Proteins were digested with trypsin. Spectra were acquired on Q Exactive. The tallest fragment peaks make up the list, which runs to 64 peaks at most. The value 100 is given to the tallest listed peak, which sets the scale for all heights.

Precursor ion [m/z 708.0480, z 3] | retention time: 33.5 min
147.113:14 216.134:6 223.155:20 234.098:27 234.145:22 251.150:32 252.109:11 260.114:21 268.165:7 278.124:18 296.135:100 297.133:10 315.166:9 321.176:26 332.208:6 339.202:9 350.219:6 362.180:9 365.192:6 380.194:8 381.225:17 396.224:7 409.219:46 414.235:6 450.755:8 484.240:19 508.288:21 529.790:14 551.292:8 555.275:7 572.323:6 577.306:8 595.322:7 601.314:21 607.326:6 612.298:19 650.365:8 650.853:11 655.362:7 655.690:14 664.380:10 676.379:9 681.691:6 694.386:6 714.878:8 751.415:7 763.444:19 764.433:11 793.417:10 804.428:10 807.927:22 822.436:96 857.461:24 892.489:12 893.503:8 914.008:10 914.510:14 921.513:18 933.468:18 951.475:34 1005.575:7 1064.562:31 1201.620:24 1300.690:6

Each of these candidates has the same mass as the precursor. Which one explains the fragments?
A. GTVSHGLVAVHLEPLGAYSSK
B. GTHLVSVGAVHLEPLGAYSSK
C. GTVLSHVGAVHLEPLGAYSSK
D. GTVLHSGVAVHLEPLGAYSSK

Answer: B
Ion matches (b and y): 16 for A, 24 for B, 19 for C and 19 for D.

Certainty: 0.99
Peak identities: 147.113 [y_1], 216.134 [y_2-H2O], 223.155 [int HL-CO], 234.145 [y_2], 251.150 [int HL], 268.165 [int PLG], 278.124 [b_3-H2O], 296.135 [b_3], 315.166 [int SVGA], 321.176 [y_3], 339.202 [int PLGA], 350.219 [int HLV], 362.180 [int HLE-H2O], 365.192 [int GAVH], 380.194 [int HLE], 381.225 [a_4], 409.219 [b_4], 484.240 [y_4], 508.288 [b_5], 529.790 [b_11²⁺], 555.275 [y_5], 577.306 [b_6-H2O], 595.322 [b_6], 601.314 [y_11²⁺], 612.298 [y_6], 650.853 [b_13²⁺], 655.362 [y_19³⁺], 655.690 [y_19³⁺ iso1], 676.379 [b_7-H2O], 694.386 [b_7], 714.878 [y_14²⁺], 751.415 [b_8], 804.428 [b_9-H2O], 807.927 [y_16²⁺], 857.461 [y_17²⁺], 914.008 [y_18²⁺], 914.510 [y_18²⁺ iso1], 921.513 [b_10], 933.468 [y_9-H2O], 951.475 [y_9], 1064.562 [y_10], 1201.620 [y_11], 1300.690 [b_13]